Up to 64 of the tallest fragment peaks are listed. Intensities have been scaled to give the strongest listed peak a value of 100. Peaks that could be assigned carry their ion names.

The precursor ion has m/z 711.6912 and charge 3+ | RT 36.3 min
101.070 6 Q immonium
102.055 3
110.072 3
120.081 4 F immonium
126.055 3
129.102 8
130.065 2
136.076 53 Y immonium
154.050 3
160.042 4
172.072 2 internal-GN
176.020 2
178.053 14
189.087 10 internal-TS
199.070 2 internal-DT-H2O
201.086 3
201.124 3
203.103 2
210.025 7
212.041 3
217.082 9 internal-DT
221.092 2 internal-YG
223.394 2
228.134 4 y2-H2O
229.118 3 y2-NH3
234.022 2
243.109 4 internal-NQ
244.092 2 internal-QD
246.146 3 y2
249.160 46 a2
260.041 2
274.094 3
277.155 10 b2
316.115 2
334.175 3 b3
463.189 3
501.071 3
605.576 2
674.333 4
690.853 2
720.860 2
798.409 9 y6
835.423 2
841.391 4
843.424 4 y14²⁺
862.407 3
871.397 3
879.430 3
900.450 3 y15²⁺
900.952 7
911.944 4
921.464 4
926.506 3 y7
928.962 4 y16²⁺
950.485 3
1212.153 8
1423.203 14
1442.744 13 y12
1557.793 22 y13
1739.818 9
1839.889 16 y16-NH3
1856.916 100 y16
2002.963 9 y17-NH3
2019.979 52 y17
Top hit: IYGNQDTSSQLKKFYNQV (confidence 99%)
Elemental formula: C95H145N25O31; Calculated monoisotopic mass: 2132.0538 Da; Mass error: -1.0 ppm; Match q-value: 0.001; From protein: Inter-alpha-trypsin inhibitor heavy chain H2 (ITIH2, P19823)

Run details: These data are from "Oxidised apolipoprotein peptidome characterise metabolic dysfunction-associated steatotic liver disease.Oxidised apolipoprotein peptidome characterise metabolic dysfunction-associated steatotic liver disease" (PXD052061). The sample was prepared from Homo sapiens. Sample details: material: serum. The peptides were analyzed without enzymatic digestion. Run on Q Exactive.